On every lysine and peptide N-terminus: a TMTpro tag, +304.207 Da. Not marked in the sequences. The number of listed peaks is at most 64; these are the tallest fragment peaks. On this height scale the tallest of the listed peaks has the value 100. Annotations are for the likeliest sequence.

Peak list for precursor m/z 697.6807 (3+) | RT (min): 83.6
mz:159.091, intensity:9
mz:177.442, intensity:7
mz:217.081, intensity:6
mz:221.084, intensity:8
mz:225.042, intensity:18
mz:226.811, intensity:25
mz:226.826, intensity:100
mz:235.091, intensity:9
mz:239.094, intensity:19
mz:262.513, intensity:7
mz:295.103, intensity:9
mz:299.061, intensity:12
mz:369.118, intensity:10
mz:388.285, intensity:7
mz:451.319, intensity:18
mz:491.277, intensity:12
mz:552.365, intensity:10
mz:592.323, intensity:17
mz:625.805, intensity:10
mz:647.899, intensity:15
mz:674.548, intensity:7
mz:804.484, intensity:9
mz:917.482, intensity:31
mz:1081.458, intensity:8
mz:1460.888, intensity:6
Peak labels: y2 at 235.09; b2 at 491.28; b3 at 592.32; b6 at 917.48; y2-H2O at 217.08; imm W at 159.09
Peptide call: GETPIDWM[Oxidation]PVLPAESE (very likely, 90%)
Precursor error: +0.0 ppm
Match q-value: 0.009

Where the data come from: The peptides result from digestion with trypsin. Note that the instrument was Orbitrap Fusion Lumos.